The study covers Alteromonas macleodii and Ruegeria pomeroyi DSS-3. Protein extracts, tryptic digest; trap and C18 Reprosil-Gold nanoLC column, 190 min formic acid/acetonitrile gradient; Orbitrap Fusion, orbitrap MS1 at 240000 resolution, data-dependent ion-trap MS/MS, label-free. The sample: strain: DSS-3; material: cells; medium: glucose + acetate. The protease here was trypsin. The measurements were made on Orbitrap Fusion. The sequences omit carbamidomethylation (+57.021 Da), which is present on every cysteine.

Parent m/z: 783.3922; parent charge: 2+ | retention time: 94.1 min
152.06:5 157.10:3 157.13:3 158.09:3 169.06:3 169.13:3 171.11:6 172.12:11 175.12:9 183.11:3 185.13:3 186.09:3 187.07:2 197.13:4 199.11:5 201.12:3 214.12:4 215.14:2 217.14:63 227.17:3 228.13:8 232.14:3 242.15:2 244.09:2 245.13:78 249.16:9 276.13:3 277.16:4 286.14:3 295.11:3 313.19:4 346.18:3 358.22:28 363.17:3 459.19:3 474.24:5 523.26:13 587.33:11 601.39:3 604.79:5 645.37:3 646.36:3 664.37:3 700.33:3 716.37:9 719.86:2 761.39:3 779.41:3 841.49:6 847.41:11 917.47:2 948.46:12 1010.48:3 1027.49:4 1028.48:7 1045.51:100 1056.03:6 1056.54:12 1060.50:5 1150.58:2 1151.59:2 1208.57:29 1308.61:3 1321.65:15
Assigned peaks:
175.12: y1+ +R
232.14: y2+ +G
346.18: y3+ +N
474.24: y4+ +Q
587.33: y5+ +L
716.37: y6+ +E
847.41: y7+ +M
948.46: y8+ +T
1045.51: y9+ +P
523.26: y9++
1208.57: y10+ +Y
604.79: y10++
1321.65: y11+ +I
245.13: b2+ +MI
358.22: b3+ +I
158.09: y1-NH3+
1028.48: y9-NH3+
217.14: a2+
171.11: internal-PT-CO
199.11: internal-PT
227.17: internal-II
242.15: internal-LQ
249.16: internal-IY-CO
277.16: internal-IY
700.33: internal-PTMELQ
Peptide call: MIIYPTMELQNGR (99%)
Formula: C68H112N18O20S2
Monoisotopic mass: 1564.7742 Da
Precursor mass error: -2.8 ppm
Bond coverage: 11 of 12
Species: Ruegeria pomeroyi
Stretches of unproven order: M1-I2